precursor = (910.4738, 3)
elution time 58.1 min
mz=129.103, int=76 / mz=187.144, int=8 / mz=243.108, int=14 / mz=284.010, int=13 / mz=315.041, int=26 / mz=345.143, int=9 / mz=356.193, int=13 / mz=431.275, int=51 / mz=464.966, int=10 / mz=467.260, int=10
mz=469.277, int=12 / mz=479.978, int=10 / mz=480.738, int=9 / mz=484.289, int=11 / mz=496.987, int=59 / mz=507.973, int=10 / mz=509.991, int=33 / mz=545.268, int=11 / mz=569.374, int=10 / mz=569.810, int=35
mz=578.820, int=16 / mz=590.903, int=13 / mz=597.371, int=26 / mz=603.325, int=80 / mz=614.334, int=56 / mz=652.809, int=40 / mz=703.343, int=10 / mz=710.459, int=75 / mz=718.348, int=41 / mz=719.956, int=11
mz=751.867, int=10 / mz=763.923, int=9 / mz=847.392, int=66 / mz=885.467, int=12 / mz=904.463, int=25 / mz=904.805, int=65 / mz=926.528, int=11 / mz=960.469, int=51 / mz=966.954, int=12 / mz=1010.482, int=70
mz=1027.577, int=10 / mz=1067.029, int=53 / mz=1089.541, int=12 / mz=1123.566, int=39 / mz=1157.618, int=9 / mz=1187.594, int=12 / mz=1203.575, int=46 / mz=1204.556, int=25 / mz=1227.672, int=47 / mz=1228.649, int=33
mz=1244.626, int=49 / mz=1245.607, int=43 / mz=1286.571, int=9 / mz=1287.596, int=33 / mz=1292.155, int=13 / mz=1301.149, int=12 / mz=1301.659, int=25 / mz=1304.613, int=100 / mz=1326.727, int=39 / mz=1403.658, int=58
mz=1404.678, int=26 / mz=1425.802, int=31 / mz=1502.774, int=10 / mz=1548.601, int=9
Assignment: KINQLISETEAVVTNELEDGDRQK (99%)
PTMs: none; Molecular formula: C114H193N33O44; Calculated mass: 2728.3879 Da; Bonds covered: 21 of 23; Protein: Solute carrier family 53 member 1 (XPR1, Q9UBH6); Protein positions: 190-213; Observed mass: 2728.400 Da; Stretches of unproven order: G20-D21, R22-Q23
Explained peaks: 129.10 y1-H2O; 243.11 internal NQ; 345.14 internal TNE; 356.19 internal INQ; 431.28 y3; 467.26 b4-NH3; 469.28 internal INQL; 480.74 y8 2+; 484.29 b4; 545.27 y9 2+; 569.81 b10-H2O 2+; 578.82 b10 2+; 597.37 b5; 603.33 y5; 614.33 b11 2+; 652.81 y11 2+; 710.46 b6; 718.35 y6; 751.87 y13 2+; 763.92 b14 2+; 847.39 y7; 885.47 b16 2+; 904.46 precursor-H2O 3+; 904.81 precursor-NH3 3+; 926.53 b8; 960.47 y8; 966.95 y17 2+; 1010.48 y18 2+; 1027.58 b9; 1067.03 y19 2+; 1123.57 y20 2+; 1187.59 y21 2+; 1203.58 y10; 1227.67 b11; 1244.63 y22 2+; 1287.60 y11-NH3; 1292.16 b23 2+; 1301.15 y23 2+; 1301.66 y23 2+ 13C; 1304.61 y11; 1326.73 b12; 1403.66 y12; 1425.80 b13; 1502.77 y13

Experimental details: This sample is of Homo sapiens origin. Protein digestion was performed with trypsin. MS2 fragmentation method: HCD.